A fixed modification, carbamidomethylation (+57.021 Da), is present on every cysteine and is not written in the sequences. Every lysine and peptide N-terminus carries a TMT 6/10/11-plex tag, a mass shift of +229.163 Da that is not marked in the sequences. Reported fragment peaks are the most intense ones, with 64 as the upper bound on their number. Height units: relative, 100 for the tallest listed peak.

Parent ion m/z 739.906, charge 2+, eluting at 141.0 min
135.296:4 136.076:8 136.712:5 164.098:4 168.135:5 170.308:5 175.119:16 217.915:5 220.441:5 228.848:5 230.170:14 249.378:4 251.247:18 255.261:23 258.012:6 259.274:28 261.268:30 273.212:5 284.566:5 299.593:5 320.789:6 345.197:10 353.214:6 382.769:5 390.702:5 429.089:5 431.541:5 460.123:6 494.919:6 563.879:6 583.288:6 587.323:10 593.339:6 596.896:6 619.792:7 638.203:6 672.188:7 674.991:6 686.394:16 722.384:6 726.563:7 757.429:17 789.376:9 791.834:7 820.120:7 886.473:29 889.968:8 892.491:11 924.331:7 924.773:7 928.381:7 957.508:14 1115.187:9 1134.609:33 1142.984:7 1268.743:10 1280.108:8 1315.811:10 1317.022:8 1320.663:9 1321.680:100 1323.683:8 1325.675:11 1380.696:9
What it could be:
1) DLEVAEAIYAR | firm
Modifications: only the fixed ones
Chemical formula: C63[13C]4H108N15[15N]O21
Intensity explained: 28%
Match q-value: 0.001
Source protein: Myosin I (MGAL_10B086780, A0A8B6BF42)
Taxon: Mytilus galloprovincialis
Precursor neutral mass: 1477.797 Da
Marked peaks: Y immonium = 136.08 | y1 = 175.12 | tag ion = 230.17 | b1 = 345.20 | b3 = 587.32 | y5 = 593.34 | b4 = 686.39 | y6 = 722.38 | b5 = 757.43 | b6 = 886.47 | y8 = 892.49 | b7 = 957.51 | y10 = 1134.61

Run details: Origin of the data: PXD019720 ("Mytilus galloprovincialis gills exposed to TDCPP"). Taxonomy: Mytilus galloprovincialis. The protease used was trypsin. Which instrument? LTQ Orbitrap Elite.